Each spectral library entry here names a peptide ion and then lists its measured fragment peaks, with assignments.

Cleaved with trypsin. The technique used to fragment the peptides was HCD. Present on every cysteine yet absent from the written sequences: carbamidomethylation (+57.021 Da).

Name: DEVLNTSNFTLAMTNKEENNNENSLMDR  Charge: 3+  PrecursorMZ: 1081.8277
228.134	7 (internal LN)
229.091	4 (internal NN)
229.491	4
245.048	7
245.078	100 (b2)
278.114	8
278.150	6
290.144	6 (y2)
299.138	5
316.149	4 (a3)
344.146	47 (b3)
365.186	5
389.181	22
409.204	4
421.187	5 (y3)
457.229	7 (b4)
488.251	13
528.248	10
534.267	6 (y4)
557.273	5
571.282	5 (b5)
575.278	6
606.317	5
647.300	4
659.293	9
677.347	4
715.309	4
733.320	6
735.345	11 (y6)
750.314	4
820.423	15
822.337	8
823.359	6
853.886	5 (y14++)
864.383	5 (y7)
891.460	6
904.394	7 (y15++)
961.410	4 (y8-NH3)
969.418	13
970.433	7
978.432	7 (y8)
1005.432	10 (y17++)
1046.440	6
1061.972	6 (y18++)
1063.478	12
1064.473	14
1092.477	6 (y9)
1112.488	12 (y19++)
1186.540	8
1206.519	9 (y10)
1235.033	6
1243.041	12 (y21++)
1243.575	6
1277.559	6 (y22-H2O++)
1278.042	5 (y22-NH3++)
1286.571	20 (y22++)
1311.559	12
1327.547	8
1328.584	9 (y23-NH3++)
1329.565	5
1335.554	11 (y11)
1337.104	9 (y23++)
1337.580	14
1345.566	7
1385.180	6
1385.611	18 (y24-NH3++)
1394.115	22 (y24++)
1395.552	7
1442.142	10 (y25-NH3++)
1443.110	6
1450.669	11 (y25++)
1464.594	9 (y12)
1497.636	8
1498.630	9
1500.716	6
1706.747	8 (y14)
1807.786	10 (y15)
1938.816	7 (y16)
2009.829	7 (y17)
2010.861	6
Estimated probability: 99%

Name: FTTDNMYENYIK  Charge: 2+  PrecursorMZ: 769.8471
173.243	18
176.107	100
184.462	17
186.093	21
201.124	23
213.160	21
221.129	95 (a2)
230.077	24 (internal DN)
231.113	29 (b2-H2O)
235.717	17
249.124	28 (b2)
260.198	19 (y2)
355.111	17
376.397	23
398.162	21
537.305	38 (y4)
541.295	18
610.311	18
633.291	39
666.351	33 (y5)
732.372	21
776.848	25
803.408	20
829.412	74 (y6)
830.426	20
960.456	35 (y7)
1074.475	33
1189.515	41 (y9)
1290.556	55 (y10)
Estimated probability: 99%

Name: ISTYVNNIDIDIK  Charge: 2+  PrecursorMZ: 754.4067
157.134	16
173.129	31 (a2)
175.118	15
183.113	32 (b2-H2O)
201.124	58 (b2)
215.138	19
217.136	13
228.135	15 (internal NI)
229.093	23 (internal NN)
233.165	85
235.145	16
237.124	36 (internal TY-CO)
260.197	52 (y2)
261.161	100
265.118	32 (internal TY)
266.151	24
284.161	44 (b3-H2O)
315.933	13
352.150	15 (internal STY)
375.225	25 (y3)
457.214	16
473.230	15
488.308	18 (y4)
517.726	53
603.336	34 (y5)
655.376	15
716.426	19 (y6)
830.448	26
937.394	27
944.508	90 (y8)
1034.443	70
1043.580	63 (y9)
1133.506	34
1135.498	29
1206.650	23 (y10)
1246.588	19
1248.570	32
1307.679	27 (y11)
1394.717	25 (y12)
Estimated probability: 99%